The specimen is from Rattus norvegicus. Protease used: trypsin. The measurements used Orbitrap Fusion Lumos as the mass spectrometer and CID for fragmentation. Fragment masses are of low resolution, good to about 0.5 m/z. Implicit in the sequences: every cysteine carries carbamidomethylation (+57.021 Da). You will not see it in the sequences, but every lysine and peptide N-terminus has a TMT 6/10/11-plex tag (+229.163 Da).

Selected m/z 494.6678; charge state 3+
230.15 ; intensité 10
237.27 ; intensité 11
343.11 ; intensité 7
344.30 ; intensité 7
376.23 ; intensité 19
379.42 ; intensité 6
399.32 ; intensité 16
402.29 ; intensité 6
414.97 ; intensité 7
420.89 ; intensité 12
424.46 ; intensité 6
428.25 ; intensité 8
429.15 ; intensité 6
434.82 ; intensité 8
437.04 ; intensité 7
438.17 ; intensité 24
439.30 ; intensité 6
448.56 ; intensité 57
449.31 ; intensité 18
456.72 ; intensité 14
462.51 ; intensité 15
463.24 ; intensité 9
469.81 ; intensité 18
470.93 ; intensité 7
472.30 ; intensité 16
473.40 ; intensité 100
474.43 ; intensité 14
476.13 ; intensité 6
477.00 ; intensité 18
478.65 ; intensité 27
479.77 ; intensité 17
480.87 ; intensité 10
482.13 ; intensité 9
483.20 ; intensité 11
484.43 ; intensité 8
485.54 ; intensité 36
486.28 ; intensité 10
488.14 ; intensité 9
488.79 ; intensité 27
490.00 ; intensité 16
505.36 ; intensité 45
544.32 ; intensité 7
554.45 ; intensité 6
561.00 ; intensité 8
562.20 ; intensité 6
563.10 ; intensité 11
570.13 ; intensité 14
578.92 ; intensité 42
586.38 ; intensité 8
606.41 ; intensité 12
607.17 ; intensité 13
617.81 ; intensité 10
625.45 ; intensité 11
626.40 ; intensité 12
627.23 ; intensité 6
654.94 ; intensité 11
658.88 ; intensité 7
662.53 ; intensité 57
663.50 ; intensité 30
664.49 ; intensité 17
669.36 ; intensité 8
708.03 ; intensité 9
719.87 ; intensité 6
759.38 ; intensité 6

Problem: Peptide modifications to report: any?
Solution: Nope.

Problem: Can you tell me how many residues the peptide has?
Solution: 9 amino acid residues.

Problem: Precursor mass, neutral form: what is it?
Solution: In daltons, 1480.982, from (m/z − 1.00728) × 3.

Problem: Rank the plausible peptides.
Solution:
1) NLIVIRAPK	99%

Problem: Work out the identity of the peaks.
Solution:
mz,ion
376.23,y1
456.72,y6^2
469.81,b6^2
473.40,y2
474.43,y2+i
488.79,parent-H2O^3
505.36,b7^2
544.32,y3
570.13,y8^2 or b3
669.36,b4

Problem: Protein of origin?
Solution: Similar to SEC14 (S. cerevisiae)-like 2 (Predicted), isoform CRA_a (RGD1565810_predicted, A6IKE3), residues 134 to 142; number of other genes with the same peptide: 1.

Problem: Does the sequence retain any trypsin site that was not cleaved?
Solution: 1, on the C-terminal side of R6.

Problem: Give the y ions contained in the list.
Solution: y1, y2, y3 and y6.